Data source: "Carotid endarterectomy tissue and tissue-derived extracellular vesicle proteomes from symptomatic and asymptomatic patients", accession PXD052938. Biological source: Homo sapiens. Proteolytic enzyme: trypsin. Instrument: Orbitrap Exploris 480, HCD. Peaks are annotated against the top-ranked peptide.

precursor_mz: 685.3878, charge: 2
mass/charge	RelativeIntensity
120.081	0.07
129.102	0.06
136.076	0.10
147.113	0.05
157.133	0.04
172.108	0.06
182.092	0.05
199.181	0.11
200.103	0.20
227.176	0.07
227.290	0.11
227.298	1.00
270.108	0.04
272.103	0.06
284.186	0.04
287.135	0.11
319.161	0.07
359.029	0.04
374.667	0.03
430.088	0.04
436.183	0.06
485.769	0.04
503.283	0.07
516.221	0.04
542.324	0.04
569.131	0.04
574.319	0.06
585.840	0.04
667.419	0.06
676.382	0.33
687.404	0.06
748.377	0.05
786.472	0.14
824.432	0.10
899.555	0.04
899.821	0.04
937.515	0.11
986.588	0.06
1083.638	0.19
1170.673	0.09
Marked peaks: 147.113 = y1+, 319.161 = y3+, 503.283 = y5+, 574.319 = y6+, 687.404 = y7+, 786.472 = y8+, 899.555 = y9+, 986.588 = y10+, 1083.638 = y11+, 542.324 = y11++, 1170.673 = y12+, 585.840 = y12++, 200.103 = b2+, 287.135 = b3+, 129.102 = y1-H2O+, 182.092 = b2-H2O+, 270.108 = b3-NH3+, 172.108 = a2+, 676.382 = prec-H2O++
Ranking:
1. QASPSIVIALAGN[+0.9840]K 95%
PTMs: deamidation on N13
Formula: C60H104N16O20
Monoisotopic mass: 1368.7613 Da
Cleavages seen: 10 of 13
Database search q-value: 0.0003
Source protein: Ras-related protein Rab-5B (RAB5B, P61020)
Stretches of unproven order: Q1-A2, L10-A11, G12-N13